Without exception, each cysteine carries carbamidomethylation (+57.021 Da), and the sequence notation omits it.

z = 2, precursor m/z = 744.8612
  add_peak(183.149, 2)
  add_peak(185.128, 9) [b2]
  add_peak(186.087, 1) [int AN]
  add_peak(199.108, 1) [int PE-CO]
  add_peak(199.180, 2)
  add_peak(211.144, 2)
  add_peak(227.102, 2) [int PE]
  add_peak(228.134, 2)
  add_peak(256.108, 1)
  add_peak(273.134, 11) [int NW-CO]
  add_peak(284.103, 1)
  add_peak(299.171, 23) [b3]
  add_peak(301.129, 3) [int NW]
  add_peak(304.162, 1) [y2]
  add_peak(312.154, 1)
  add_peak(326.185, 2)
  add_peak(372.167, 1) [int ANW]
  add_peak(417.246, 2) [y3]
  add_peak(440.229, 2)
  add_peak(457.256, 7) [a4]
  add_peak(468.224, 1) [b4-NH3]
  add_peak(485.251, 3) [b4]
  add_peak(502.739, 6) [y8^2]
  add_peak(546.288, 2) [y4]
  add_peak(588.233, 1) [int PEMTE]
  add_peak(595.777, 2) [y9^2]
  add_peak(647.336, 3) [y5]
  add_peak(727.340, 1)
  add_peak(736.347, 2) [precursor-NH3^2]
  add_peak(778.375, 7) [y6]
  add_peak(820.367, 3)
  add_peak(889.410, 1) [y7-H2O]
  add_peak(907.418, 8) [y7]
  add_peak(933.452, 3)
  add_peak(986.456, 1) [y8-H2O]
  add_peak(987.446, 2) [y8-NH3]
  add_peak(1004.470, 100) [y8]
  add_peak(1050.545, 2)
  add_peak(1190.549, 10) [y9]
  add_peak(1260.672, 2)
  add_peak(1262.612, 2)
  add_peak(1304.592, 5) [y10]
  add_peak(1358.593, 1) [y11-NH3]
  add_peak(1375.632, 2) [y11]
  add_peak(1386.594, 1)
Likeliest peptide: IANWPEMTEIER
Assignment confidence: 0.99
Monoisotopic mass: 1487.7079 Da
Matched intensity: 88%
Bonds covered: 10 of 11
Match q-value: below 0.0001
From protein: Uncharacterized protein (CTHT_0007020, G0RYK5)
Observed mass: 1487.708 Da
Stretches of unproven order: E11-R12

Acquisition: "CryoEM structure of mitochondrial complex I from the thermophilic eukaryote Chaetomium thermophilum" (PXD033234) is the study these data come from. The sample was sourced from Thermochaetoides thermophila. Recorded for this sample: material: purified mitochondrial complex I. Proteolytic enzyme: trypsin. Instrument and fragmentation method: Orbitrap Fusion Lumos, HCD.